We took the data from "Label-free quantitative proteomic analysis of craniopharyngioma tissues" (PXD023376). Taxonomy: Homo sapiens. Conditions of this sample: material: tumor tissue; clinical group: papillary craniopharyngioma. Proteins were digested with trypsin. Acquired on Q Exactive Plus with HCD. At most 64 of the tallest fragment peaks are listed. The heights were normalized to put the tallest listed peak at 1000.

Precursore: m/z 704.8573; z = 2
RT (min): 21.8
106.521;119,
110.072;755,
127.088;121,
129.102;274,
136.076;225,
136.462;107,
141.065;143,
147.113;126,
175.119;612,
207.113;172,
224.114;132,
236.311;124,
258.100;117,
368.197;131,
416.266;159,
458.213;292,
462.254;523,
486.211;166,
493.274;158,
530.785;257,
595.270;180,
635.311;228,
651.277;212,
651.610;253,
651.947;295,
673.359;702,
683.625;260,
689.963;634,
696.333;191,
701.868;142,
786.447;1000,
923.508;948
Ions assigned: 175.119 is y1, 416.266 is y3, 673.359 is y5, 786.447 is y6, 923.508 is y7, 462.254 is y7++, 530.785 is y8++, 486.211 is b4, 207.113 is a2, 458.213 is a4, 696.333 is parent-NH3++, 110.072 is Imm-H, 136.076 is Imm-Y
Candidate: AYNHHIQELQR
Reliability: secure
Alternatives: none
PTMs: none; Chemical formula: C61H93N21O18; Precursor mass error: -0.5 ppm; Bond coverage: 6 of 10; Protein: Vacuolar protein sorting-associated protein 18 homolog (VPS18, Q9P253); Location: 811-821; Protein's organism: Homo sapiens; Neutral mass: 1407.700 Da; Order not shown by the fragments: A1-N3, Q7-E8, L9-Q10